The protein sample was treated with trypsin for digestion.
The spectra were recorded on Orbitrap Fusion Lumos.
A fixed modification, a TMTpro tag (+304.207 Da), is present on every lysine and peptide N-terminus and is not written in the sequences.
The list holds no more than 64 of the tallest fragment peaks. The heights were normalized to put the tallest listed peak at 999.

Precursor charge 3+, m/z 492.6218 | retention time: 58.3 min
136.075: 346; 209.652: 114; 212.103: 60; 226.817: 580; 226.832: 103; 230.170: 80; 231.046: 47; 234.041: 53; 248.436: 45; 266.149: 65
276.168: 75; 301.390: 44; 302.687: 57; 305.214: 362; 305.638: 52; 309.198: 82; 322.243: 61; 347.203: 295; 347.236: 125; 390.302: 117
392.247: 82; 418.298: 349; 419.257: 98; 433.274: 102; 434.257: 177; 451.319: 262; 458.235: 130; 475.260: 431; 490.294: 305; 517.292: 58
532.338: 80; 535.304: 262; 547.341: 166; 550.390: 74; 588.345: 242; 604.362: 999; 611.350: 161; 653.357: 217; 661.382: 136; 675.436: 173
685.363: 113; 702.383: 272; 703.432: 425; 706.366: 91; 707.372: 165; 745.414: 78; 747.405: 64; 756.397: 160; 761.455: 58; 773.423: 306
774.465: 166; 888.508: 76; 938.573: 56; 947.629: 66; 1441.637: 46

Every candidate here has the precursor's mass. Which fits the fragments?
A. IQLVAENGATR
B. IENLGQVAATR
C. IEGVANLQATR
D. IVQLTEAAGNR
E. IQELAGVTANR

IEGVANLQATR, listed as C. Matches (b and y ions) = 3 for A, 7 for B, 12 for C, 1 for D and 1 for E.

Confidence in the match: 0.99
Fragment annotation: y2 = 276.168, whole tag = 305.214, y3 = 347.203, a1 = 390.302, b1 = 418.298, y4-NH3 = 458.235, y4 = 475.260, b2 = 547.341, y5 = 588.345, b3 = 604.362, a4 = 675.436, y6-NH3 = 685.363, y6 = 702.383, b4 = 703.432, y7-NH3 = 756.397, y7 = 773.423, b5 = 774.465, b6 = 888.508